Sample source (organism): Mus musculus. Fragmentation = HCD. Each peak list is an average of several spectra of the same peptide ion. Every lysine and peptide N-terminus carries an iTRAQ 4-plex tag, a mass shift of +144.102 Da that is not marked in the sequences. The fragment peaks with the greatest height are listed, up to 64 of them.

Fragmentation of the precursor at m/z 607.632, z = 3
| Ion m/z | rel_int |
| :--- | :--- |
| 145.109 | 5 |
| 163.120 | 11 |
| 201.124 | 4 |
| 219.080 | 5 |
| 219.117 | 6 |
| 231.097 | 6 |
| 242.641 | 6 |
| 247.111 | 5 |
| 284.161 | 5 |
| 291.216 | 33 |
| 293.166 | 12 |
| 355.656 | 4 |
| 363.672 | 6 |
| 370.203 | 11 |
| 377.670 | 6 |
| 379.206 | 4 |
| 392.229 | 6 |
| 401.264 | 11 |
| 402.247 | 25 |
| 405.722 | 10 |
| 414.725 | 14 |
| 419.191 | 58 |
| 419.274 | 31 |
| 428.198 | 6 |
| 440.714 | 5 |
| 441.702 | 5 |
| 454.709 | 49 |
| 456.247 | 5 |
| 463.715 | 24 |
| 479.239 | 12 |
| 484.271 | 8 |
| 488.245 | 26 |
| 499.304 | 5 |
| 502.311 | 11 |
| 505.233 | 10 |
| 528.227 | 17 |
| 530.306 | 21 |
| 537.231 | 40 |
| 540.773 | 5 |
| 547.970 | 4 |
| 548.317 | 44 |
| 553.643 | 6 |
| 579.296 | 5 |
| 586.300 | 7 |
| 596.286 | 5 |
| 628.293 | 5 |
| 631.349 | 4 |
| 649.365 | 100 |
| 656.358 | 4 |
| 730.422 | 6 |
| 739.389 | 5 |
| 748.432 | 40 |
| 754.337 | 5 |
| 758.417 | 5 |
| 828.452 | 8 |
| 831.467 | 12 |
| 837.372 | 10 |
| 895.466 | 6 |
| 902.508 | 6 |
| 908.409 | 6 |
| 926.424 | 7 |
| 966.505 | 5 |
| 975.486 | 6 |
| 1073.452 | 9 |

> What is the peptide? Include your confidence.
RNS(ph)TATAM(ox)VTEQK - high, 95%

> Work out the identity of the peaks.
- tag ion, 145.109
- internal-VT, 201.124
- internal-AM(ox), 219.080
- internal-M(ox)V-CO, 219.117
- internal-TE, 231.097
- b3-H3PO4++, 242.641
- internal-M(ox)V, 247.111
- y1, 291.216
- b4-H3PO4++, 293.166
- b5++, 377.670
- b6-H3PO4++, 379.206
- y2-H2O, 401.264
- y2-NH3, 402.247
- b7-H3PO4++, 414.725
- b6-H2O++, 419.191
- y2, 419.274
- b6++, 428.198
- b7-H2O++, 454.709
- b7++, 463.715
- b3-H3PO4, 484.271
- b8-H3PO4++, 488.245
- b8-H2O++, 528.227
- y3-H2O, 530.306
- b8++, 537.231
- y3, 548.317
- precursor-CH4SO+++, 586.300
- y4-H2O, 631.349
- y4, 649.365
- b5-H3PO4, 656.358
- y5-H2O, 730.422
- y5, 748.432
- b5, 754.337
- b7-H3PO4, 828.452
- y6-CH4SO, 831.467
- b6-H2O, 837.372
- y6, 895.466
- y7-CH4SO, 902.508
- b7-H2O, 908.409
- b7, 926.424
- y7, 966.505
- b8-H3PO4, 975.486
- b8, 1073.452